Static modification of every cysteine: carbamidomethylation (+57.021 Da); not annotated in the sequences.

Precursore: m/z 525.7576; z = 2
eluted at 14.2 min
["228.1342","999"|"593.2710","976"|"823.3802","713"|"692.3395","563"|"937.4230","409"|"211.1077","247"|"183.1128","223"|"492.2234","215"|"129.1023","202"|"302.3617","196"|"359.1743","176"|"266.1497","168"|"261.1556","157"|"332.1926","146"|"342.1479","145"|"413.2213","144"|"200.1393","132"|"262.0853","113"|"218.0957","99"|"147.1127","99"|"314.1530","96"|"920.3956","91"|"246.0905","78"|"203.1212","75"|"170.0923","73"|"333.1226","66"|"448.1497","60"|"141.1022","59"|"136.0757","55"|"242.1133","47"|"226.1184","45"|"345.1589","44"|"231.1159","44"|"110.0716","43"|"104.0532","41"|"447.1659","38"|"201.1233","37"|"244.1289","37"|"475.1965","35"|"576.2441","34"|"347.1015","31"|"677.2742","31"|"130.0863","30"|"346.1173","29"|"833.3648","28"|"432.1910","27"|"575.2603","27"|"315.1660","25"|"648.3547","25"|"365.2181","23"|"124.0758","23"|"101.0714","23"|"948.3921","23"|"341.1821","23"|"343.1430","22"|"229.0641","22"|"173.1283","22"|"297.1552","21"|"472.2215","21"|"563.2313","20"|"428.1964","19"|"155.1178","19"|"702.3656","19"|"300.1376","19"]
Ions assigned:
ion	m/z
y1	147.1127
y2	261.1556
y3	332.1926
y4	492.2234
y5	593.2710
y6	692.3395
y7	823.3802
y8	937.4230
b2	228.1342
b3	359.1743
y1-H2O	129.1023
y1-NH3	130.0863
y2-NH3	244.1289
y3-NH3	315.1660
y4-NH3	475.1965
y5-H2O	575.2603
y5-NH3	576.2441
y8-NH3	920.3956
b2-NH3	211.1077
b3-NH3	342.1479
a2	200.1393
VT-CO internal	173.1283
VT-H2O internal	183.1128
VT internal	201.1233
MV-CO internal	203.1212
NM-CO internal	218.0957
MV internal	231.1159
NM internal	246.0905
TC internal	262.0853
TCA internal	333.1226
NMV internal	345.1589
CAN internal	346.1173
VTCA internal	432.1910
TCAN internal	447.1659
Imm-M	104.0532
First choice: INMVTCANK (99%)
PTMs: only the fixed ones; Molecular formula: C42H75N13O14S2; Theoretical neutral mass: 1049.4998 Da; Matched intensity: 82%; Bonds covered: 8 of 8

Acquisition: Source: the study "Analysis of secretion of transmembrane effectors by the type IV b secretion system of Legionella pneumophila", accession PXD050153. Sample source (organism): Legionella pneumophila. The protein sample was treated with trypsin for digestion. Mass spectrometer: Q Exactive. Fragmentation method: HCD.